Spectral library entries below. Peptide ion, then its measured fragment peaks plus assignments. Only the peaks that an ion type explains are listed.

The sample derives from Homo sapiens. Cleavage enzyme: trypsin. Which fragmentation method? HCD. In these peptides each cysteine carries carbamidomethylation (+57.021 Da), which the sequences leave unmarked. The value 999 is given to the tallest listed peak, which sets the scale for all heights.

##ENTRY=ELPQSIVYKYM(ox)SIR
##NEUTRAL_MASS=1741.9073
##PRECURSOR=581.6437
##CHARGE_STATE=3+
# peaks
136.076 ... 106 (imm Y)
175.119 ... 126 (y1)
198.123 ... 120 (int(PQ-28))
201.123 ... 117 (int(SI))
215.139 ... 719 (a2)
226.118 ... 503 (int(PQ))
243.133 ... 102 (b2)
313.150 ... 191 (int(PQS))
426.236 ... 103 (int(LPQS))
488.749 ... 194 (y7(2+))
500.933 ... 999 (y12(3+))
522.270 ... 101 (y4)
538.284 ... 212 (y8(2+))
594.825 ... 112 (y9(2+))
621.336 ... 170 (y5-64)
638.341 ... 628 (y10(2+))
685.333 ... 360 (y5)
693.859 ... 188 (y11-17(2+))
702.370 ... 232 (y11(2+))
718.897 ... 255 (y12-64(2+))
750.896 ... 532 (y12(2+))
813.431 ... 152 (y6)
912.491 ... 127 (y7-64)
976.492 ... 270 (y7)
1011.558 ... 98 (y8-64)
1075.558 ... 119 (y8)
1275.677 ... 119 (y10)
Reliability: 99%

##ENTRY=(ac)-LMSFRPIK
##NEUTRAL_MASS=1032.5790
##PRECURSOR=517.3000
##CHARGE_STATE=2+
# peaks
120.082 ... 96 (imm F)
128.108 ... 366 (a1)
129.103 ... 75 (y1-18)
130.087 ... 140 (y1-17)
147.114 ... 138 (y1)
156.103 ... 111 (b1)
219.081 ... 42 (int(MS))
287.146 ... 118 (b2)
357.252 ... 97 (y3)
374.232 ... 78 (y6(2+))
391.211 ... 144 (int(SFR))
439.752 ... 206 (y7(2+))
513.354 ... 108 (y4)
522.253 ... 107 (int(MSFR))
660.424 ... 220 (y5)
677.351 ... 73 (b5)
730.433 ... 92 (y6-17)
747.456 ... 999 (y6)
860.495 ... 129 (y7-18)
878.497 ... 493 (y7)
Reliability: 99%

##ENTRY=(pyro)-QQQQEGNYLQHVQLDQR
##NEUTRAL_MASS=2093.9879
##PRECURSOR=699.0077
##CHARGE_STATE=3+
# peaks
136.076 ... 93 (imm Y)
212.103 ... 116 (a2)
222.087 ... 107 (b2-18)
240.098 ... 706 (b2)
257.125 ... 220 (int(QQ))
258.107 ... 114 (int(QE))
303.178 ... 999 (y2)
351.129 ... 190 (b3-17)
368.157 ... 551 (b3)
385.182 ... 145 (int(QQQ))
418.207 ... 100 (y3)
448.242 ... 181 (y7(2+))
496.213 ... 232 (b4)
503.266 ... 97 (y8-18(2+))
503.761 ... 121 (y8-17(2+))
531.293 ... 140 (y4)
568.813 ... 152 (y9(2+))
625.258 ... 150 (b5)
650.345 ... 145 (y10(2+))
650.845 ... 186 (y10(2+) 13C)
659.346 ... 292 (y5)
727.369 ... 94 (y12-17(2+))
735.876 ... 740 (y12(2+))
758.416 ... 222 (y6)
791.390 ... 107 (y13-18(2+))
791.891 ... 176 (y13-17(2+))
800.399 ... 433 (y13(2+))
855.423 ... 92 (y14-18(2+))
855.916 ... 298 (y14-17(2+))
864.430 ... 105 (y14(2+))
895.474 ... 372 (y7)
919.944 ... 99 (y15-17(2+))
1023.537 ... 184 (y8)
Reliability: 99%

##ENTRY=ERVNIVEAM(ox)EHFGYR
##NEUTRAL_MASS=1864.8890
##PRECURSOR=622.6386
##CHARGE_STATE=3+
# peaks
110.072 ... 141 (imm H)
136.076 ... 44 (imm Y)
175.120 ... 106 (y1)
340.172 ... 256 (y5(2+))
356.213 ... 52 (b6(2+))
395.205 ... 216 (y3)
499.264 ... 160 (b4)
542.274 ... 398 (y4)
584.354 ... 51 (a5)
601.307 ... 999 (prec-64(3+))
612.350 ... 390 (b5)
616.638 ... 152 (prec-18(3+))
662.822 ... 43 (b11(2+))
679.337 ... 337 (y5)
711.417 ... 212 (b6)
736.354 ... 52 (b12(2+))
808.379 ... 194 (y6)
840.456 ... 321 (b7)
891.414 ... 147 (y7-64)
911.505 ... 194 (b8)
962.450 ... 103 (y8-64)
1026.448 ... 47 (y8)
1123.573 ... 99 (b10-64)
Reliability: 99%